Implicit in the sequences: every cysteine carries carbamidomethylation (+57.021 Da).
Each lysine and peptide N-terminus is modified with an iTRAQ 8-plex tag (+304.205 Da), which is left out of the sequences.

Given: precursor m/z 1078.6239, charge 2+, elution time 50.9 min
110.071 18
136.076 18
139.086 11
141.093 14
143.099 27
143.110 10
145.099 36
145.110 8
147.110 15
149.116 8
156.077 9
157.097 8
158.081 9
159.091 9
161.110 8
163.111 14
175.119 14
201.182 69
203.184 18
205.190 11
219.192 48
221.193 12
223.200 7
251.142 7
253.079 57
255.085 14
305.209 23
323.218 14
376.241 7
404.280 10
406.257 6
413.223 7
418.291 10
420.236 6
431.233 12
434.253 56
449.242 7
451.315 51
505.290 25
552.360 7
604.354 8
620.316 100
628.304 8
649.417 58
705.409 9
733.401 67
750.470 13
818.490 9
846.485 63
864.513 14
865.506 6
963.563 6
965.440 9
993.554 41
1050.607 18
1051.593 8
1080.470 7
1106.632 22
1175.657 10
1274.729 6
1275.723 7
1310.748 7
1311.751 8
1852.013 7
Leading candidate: EADLIFISVNTPTK (prob. 99%)
Formula: C84[13C]14H162N22[15N]2O29 | Calculated mass: 2155.2350 Da | Precursor mass error: -0.8 ppm | Matched intensity: 51% | Cleavages seen: 13 of 13 | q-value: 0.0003 | Residues the ladder does not order: none
Matched peaks:
| m/z | ion |
|---|---|
| 451.315 | y1 +K |
| 552.360 | y2 +T |
| 649.417 | y3 +P |
| 750.470 | y4 +T |
| 864.513 | y5 +N |
| 963.563 | y6 +V |
| 1050.607 | y7 +S |
| 1310.748 | y9 +FI |
| 434.253 | b1 +E |
| 505.290 | b2 +A |
| 620.316 | b3 +D |
| 733.401 | b4 +L |
| 846.485 | b5 +I |
| 993.554 | b6 +F |
| 1106.632 | b7 +I |
| 1175.657 | b8-H2O |
| 1274.729 | b9-H2O |
| 406.257 | a1 |
| 705.409 | a4 |
| 818.490 | a5 |
| 305.209 | tag ion |
| 1275.723 | b9-H2O 13C |
| 1311.751 | y9 13C |

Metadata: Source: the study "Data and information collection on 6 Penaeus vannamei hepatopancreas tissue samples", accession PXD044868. The analysed material came from Penaeus vannamei. Sample details: material: hepatopancreas; treatment: white spot syndrome virus infection; time: 12 h post infection. Protease used: trypsin. Source instrument: Q Exactive HF.